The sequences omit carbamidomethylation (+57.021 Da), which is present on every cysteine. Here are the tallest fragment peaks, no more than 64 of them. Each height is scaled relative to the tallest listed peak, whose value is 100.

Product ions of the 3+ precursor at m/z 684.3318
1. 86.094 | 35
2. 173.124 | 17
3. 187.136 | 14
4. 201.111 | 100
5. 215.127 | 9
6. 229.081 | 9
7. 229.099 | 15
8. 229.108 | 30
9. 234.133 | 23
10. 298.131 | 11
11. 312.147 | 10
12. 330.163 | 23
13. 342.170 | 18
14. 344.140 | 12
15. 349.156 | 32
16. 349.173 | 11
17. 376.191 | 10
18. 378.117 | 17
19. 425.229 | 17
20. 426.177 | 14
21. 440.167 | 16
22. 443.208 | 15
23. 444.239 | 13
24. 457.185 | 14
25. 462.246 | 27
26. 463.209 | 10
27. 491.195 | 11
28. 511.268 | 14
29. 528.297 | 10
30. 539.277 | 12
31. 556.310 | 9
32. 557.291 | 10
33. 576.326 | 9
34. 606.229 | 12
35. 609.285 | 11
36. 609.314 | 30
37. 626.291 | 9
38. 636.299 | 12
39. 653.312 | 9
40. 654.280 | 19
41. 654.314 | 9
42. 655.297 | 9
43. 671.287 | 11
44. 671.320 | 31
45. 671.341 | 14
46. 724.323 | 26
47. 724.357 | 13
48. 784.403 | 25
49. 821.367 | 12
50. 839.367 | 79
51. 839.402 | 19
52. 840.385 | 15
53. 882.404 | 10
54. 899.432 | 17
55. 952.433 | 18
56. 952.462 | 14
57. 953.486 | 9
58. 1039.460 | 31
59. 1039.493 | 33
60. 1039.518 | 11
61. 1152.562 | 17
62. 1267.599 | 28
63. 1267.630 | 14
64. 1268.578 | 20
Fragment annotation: 349.173 y(3) +DSK, 609.314 y(5) +FL, 724.357 y(6) +D, 839.367 y(7) +D, 952.462 y(8) +I, 1039.493 y(9) +S, 1152.562 y(10) +L, 1267.599 y(11) +D, 330.163 b(3) +DIT, 557.291 b(5) +LN, 671.341 b(6) +N, 899.432 b(8) +ID, 444.239 y(4)-H2O, 821.367 y(7)-H2O, 539.277 b(5)-H2O, 654.314 b(6)-NH3, 882.404 b(8)-NH3, 86.094 imm L/I
Call: DITLNNIDLSIDDFLDSK, 0.99
Molecular formula: C89H143N21O34; Calculated monoisotopic mass: 2050.0106 Da; Explained intensity: 32%; Cleavages seen: 11 of 17; Order taken from the database: D1-T3, L4-N5, F14-L15, D16-K18

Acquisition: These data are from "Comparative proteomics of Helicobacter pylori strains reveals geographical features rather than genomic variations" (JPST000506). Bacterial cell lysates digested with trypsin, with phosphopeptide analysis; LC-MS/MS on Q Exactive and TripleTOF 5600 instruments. The sample: organism: Helicobacter pylori. Protein digestion was performed with trypsin.